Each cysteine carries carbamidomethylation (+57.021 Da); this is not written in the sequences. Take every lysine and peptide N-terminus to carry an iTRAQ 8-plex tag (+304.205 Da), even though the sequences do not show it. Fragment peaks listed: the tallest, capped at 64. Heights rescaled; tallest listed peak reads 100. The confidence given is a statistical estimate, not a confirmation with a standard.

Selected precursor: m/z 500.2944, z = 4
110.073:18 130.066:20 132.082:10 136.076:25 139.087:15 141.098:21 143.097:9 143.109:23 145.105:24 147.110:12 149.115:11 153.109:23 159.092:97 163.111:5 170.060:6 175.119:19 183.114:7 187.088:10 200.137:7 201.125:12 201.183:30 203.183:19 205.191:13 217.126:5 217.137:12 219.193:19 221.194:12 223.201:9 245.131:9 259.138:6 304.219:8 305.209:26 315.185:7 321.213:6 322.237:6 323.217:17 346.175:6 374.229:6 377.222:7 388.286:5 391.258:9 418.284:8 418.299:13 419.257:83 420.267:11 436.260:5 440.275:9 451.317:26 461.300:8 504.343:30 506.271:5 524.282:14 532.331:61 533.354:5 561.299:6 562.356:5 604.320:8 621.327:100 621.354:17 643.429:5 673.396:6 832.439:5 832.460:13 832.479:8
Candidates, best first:
1. NLWNLKPFTTR	0.90
Modifications: only the fixed ones
Mass error: -9.3 ppm
Share of listed intensity explained: 42%
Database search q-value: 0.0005
Protein match: Signal transducer and activator of transcription (STAT5A, A0ABI7Z4B9)
Taxon: Felis catus
Order not fixed by the main ion series: W3-N4, L5-K6, F8-T10
Ion assignments: y5 (621.327), immonium W (159.092), b1 (419.257), b2 (532.331), a2 (504.343), y1 (175.119), y4 (524.282), b4 (832.460), a1 (391.258), y5-17 (604.320), y2-17 (259.138), internal PFT (346.175), y4-18 (506.271)

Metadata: The sample is from Felis catus. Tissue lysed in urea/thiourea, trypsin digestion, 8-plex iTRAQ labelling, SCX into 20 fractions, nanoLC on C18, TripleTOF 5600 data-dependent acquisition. Sample conditions: time: 7 days post-infection. The enzyme used for digestion was trypsin. The measurements were made on TripleTOF 5600.